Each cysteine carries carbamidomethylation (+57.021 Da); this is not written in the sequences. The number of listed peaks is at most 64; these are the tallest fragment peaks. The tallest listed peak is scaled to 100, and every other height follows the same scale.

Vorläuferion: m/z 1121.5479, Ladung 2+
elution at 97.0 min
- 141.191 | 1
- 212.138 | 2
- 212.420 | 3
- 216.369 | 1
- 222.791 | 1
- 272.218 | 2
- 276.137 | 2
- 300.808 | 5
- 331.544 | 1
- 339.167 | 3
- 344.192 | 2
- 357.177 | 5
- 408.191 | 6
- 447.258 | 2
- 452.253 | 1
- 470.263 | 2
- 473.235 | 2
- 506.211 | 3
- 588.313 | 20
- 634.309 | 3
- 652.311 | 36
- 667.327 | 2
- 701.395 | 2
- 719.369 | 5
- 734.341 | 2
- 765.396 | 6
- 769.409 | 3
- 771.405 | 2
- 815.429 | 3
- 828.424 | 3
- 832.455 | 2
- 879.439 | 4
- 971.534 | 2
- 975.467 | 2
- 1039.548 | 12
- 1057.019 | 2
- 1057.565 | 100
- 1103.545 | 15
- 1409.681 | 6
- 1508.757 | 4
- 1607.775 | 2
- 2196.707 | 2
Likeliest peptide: M[+15.9949]KTEEVVGNFMQIGSQATQK - highly likely, 90%
Modifications: oxidation on M1 | Elemental formula: C94H156N26O33S2 | Calculated mass: 2241.0770 Da | Matched intensity: 12% | Protein: Kynurenine formamidase (Afmid, M0RC77) | Protein positions: 35-54 | Order not fixed by the main ion series: M1-K2, T3-V6, G8-Q12, G14-Q16, A17-K20
Fragment annotation:
| m/z | ion |
|---|---|
| 212.138 | b2-64 |
| 276.137 | b2 |
| 447.258 | y4 |
| 719.369 | y7 |
| 734.341 | b6 |
| 769.409 | b7-64 |
| 815.429 | y8-17 |
| 832.455 | y8 |
| 975.467 | b18-18^2+ |
| 1409.681 | y13 |
| 1508.757 | y14 |

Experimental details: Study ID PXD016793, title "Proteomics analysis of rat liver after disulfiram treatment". The origin of the sample is Rattus norvegicus. The sample: strain: Sprague-Dawley; material: liver; treatment: none (standard diet alone); dose: 0 mg/kg body weight; medium: standard diet; time: 12 weeks. The digesting enzyme was trypsin. MS/MS on Q Exactive, fragmentation by HCD.